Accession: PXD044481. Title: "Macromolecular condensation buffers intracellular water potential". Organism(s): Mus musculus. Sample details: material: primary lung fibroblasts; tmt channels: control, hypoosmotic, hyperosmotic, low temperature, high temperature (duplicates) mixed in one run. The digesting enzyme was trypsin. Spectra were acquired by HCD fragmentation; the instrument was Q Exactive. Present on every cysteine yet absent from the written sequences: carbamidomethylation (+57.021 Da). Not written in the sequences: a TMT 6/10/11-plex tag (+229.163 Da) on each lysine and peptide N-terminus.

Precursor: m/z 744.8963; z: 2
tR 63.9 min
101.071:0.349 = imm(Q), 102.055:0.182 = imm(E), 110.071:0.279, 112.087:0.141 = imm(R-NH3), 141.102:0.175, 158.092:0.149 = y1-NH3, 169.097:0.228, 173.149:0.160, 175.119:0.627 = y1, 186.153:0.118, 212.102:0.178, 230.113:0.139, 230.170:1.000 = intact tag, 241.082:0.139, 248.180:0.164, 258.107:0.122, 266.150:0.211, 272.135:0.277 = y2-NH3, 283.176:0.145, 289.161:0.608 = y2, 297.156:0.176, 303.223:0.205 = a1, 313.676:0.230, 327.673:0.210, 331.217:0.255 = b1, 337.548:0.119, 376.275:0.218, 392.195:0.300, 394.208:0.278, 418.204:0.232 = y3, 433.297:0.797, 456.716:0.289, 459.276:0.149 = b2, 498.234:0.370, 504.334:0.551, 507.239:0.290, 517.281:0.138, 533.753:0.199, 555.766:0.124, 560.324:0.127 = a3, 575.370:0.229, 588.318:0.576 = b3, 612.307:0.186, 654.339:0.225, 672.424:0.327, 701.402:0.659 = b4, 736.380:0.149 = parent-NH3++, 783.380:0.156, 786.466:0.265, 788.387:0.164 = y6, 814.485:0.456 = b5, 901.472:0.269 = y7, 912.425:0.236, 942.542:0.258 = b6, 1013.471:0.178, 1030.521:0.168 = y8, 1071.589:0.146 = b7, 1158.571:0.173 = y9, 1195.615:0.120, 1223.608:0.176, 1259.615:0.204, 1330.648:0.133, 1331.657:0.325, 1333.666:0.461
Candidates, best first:
  TQELLQEENR - 0.99
PTMs: only the fixed ones
Formula: C59[13C]4H106N17[15N]O23
Monoisotopic mass: 1487.7783 Da
Bonds covered: 9 of 9
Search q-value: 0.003
Measured neutral mass: 1487.778 Da
Termini: one end was not made by the enzyme
Residues the ladder does not order: none